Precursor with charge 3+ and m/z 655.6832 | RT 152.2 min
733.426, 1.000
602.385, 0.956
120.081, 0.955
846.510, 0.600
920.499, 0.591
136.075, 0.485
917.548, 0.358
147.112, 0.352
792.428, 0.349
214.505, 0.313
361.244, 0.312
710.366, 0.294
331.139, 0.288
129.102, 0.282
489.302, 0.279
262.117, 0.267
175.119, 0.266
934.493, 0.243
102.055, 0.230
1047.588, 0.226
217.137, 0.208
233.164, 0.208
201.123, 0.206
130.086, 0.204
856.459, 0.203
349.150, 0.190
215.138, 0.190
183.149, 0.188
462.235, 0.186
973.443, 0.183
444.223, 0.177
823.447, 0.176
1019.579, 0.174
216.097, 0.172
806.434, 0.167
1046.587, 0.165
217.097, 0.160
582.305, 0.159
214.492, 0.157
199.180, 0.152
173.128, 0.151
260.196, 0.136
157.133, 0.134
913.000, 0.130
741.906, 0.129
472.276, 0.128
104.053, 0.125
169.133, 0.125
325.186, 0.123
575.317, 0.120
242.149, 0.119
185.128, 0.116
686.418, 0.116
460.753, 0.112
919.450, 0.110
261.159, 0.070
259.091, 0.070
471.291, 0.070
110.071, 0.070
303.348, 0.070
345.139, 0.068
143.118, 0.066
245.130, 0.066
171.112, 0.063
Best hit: FNSLITNEEALMLQTLK
Estimated confidence: very high, 99%
Molecular formula: C87H145N21O28S | Monoisotopic mass: 1964.0289 Da | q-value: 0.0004 | Measured neutral mass: 1964.028 Da
Assignments:
ion	m/z
immonium E	102.055
immonium M	104.053
immonium F	120.081
y1-H2O	129.102
y1-NH3	130.086
y1	147.112
internal AL-CO	157.133
internal SL-CO	173.128
internal AL	185.128
internal SL	201.123
internal IT	215.138
internal TN	216.097
internal LM-CO	217.137
internal LQ	242.149
internal LM	245.130
internal EE	259.091
y2	260.196
b2	262.117
b3-H2O	331.139
internal TNE	345.139
b3	349.150
y3	361.244
b4-H2O	444.223
b4	462.235
y4-H2O	471.291
y4-NH3	472.276
y4	489.302
b5	575.317
y5	602.385
y6	733.426
y7	846.510
y8	917.548
b8	919.450
y9	1046.587

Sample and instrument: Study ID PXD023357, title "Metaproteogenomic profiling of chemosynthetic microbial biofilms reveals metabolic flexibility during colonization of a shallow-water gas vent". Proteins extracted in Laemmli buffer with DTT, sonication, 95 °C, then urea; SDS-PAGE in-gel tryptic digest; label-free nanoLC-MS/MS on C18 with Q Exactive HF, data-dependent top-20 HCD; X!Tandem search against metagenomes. Recorded for this sample: organism: microbial mat metagenome (Epsilon- and Gammaproteobacteria); material: filamentous microbial biofilm; setting: shallow-water marine gas vent, about 3 m depth; extract: total protein, Laemmli buffer and urea, in-gel trypsin digest; method: label-free nanoLC-MS/MS, C18, Q Exactive HF, data-dependent acquisition. The digesting enzyme was trypsin.